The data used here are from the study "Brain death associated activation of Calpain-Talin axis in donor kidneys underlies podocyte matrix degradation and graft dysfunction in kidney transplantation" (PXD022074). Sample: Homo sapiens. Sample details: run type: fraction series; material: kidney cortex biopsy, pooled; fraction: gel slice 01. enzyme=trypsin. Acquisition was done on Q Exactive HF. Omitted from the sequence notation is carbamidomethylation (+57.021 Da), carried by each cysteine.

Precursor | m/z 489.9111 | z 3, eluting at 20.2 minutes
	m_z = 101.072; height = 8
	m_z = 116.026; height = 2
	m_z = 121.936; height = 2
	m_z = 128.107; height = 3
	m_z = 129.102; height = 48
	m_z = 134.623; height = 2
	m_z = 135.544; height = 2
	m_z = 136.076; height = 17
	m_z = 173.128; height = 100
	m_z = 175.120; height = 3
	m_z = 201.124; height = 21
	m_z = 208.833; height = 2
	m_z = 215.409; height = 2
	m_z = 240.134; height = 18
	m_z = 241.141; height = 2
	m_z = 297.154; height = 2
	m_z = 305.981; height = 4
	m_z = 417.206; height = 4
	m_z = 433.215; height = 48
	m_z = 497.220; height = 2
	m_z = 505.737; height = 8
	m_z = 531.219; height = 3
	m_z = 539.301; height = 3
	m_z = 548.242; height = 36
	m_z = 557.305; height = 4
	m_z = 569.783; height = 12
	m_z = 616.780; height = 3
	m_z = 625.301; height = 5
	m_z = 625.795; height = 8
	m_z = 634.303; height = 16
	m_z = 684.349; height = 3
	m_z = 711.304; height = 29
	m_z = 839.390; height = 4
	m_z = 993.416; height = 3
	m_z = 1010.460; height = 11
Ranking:
  TVEKGNKYDGSNR | 0.99
PTMs: none
Mass error: +0.1 ppm
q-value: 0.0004
Source protein: Low-density lipoprotein receptor-related protein 2 (LRP2, P98164)
Residues: 3429-3441
Observed mass: 1466.711 Da
Stretches of unproven order: T1-V2, G5-N6, G10-N12
Identified fragments:
- imm Y, 136.08
- a2, 173.13
- y1, 175.12
- b2, 201.12
- y4, 433.22
- y9-NH3^2, 497.22
- y9^2, 505.74
- y5-NH3, 531.22
- y5, 548.24
- y10^2, 569.78
- y11-H2O^2, 625.30
- y11-NH3^2, 625.80
- y11^2, 634.30
- y6, 711.30
- y7, 839.39
- y9, 1010.46